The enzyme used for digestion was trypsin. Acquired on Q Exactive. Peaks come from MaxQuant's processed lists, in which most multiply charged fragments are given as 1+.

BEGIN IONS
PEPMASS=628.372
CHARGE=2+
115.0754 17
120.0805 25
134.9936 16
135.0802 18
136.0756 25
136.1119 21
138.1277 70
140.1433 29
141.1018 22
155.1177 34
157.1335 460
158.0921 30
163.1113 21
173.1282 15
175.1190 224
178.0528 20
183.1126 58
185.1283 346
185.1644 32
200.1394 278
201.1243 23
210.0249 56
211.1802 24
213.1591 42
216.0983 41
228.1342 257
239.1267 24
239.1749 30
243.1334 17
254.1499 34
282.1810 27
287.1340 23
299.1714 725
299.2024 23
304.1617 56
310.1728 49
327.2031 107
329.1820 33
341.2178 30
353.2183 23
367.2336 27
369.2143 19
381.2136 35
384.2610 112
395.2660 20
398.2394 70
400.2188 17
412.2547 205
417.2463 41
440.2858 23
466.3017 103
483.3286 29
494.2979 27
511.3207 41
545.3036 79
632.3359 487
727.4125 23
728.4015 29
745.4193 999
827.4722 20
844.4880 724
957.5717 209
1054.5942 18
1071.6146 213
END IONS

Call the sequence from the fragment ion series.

The 2+ precursor ion, m/z 628.372, has neutral mass 1254.729 Da.

y series, C-terminal residue first, counted from water plus a proton (19.018):
y1 175.1190: +156.1012 = R
y2 304.1617: +129.0427 = E
y3 417.2463: +113.0846 = L/I
y4 545.3036: +128.0573 = Q
y5 632.3359: +87.0323 = S
y6 745.4193: +113.0834 = L/I
y7 844.4880: +99.0687 = V
y8 957.5717: +113.0837 = L/I
y9 1071.6146: +114.0429 = N
Last y ion to MH+: 184.12 = a mass that would fit A + L/I

The b series goes from the N-terminus, and its starting value is a proton (1.007):
b2 185.1283: +184.1210 = a mass that would fit A + L/I
b3 299.1714: +114.0431 = N
b4 412.2547: +113.0833 = L/I
b5 511.3207: +99.0660 = V

What the steps support is [184.1210]NLVLSQLER; they leave the rest open. L stands for leucine or isoleucine, which have the same mass.

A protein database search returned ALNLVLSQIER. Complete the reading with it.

184.1210: AL, 184.121 by calculation
Peptide mass: 1254.730 Da (calculated).

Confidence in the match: 99%
Matched peaks:
745.42 → y6
299.17 → b3
844.49 → y7
632.34 → y5
157.13 → a2
185.13 → b2
200.14 → internal LN-CO
228.13 → internal LN
175.12 → y1
1071.61 → y9
957.57 → y8
412.25 → b4
384.26 → a4
327.20 → internal NLV
545.30 → y4
183.11 → internal LS-H2O
304.16 → y2
213.16 → internal LV
417.25 → y3
216.10 → internal SQ
511.32 → b5
329.18 → internal LSQ
185.16 → internal LV-CO
341.22 → internal LNL
158.09 → y1-NH3
483.33 → a5
494.30 → b5-NH3
287.13 → y2-NH3
201.12 → internal LS
440.29 → internal LNLV
727.41 → y6-H2O
1054.59 → y9-NH3
400.22 → y3-NH3
243.13 → internal IE
173.13 → internal LS-CO